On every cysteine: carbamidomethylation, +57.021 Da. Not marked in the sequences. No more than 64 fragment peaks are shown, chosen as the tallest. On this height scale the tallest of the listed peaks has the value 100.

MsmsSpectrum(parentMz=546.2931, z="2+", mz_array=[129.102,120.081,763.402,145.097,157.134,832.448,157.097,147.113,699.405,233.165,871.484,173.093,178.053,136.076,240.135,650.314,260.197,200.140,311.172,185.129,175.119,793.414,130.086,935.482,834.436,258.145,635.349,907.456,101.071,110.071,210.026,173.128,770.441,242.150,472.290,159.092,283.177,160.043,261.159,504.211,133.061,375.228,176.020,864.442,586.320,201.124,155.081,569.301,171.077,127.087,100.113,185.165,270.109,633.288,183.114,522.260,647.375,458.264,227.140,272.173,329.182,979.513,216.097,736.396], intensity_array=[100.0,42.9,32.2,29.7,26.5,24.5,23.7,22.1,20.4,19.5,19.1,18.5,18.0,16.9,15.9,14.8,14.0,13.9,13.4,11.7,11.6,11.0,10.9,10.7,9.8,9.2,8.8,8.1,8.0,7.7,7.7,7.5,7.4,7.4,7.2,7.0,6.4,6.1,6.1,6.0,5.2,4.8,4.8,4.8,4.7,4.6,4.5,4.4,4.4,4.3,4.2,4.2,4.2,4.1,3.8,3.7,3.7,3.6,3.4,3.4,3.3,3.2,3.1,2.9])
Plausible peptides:
1) GVTALQM[+15.9949]DIK	0.99
Mods: oxidation on M7
Chemical formula: C46H82N12O16S
Matched intensity: 48%
Marked peaks:
| m/z | ion |
|---|---|
| 147.113 | y1 |
| 260.197 | y2 |
| 375.228 | y3 |
| 522.260 | y4 |
| 650.314 | y5 |
| 763.402 | y6 |
| 834.436 | y7 |
| 935.482 | y8 |
| 157.097 | b2 |
| 258.145 | b3 |
| 329.182 | b4 |
| 130.086 | y1-NH3 |
| 458.264 | y4-CH4SO |
| 586.320 | y5-CH4SO |
| 633.288 | y5-NH3 |
| 699.405 | y6-CH4SO |
| 770.441 | y7-CH4SO |
| 871.484 | y8-CH4SO |
| 240.135 | b3-H2O |
| 311.172 | b4-H2O |
| 129.102 | a2 |
| 504.211 | LQM[+15.9949]D internal |
| 101.071 | Q immonium |

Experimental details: Proteins were cut into peptides with trypsin. The mass spectrometer was Orbitrap Fusion. These are deconvoluted peaks, so an ion of higher charge, the precursor included, can appear at its 1+ m/z.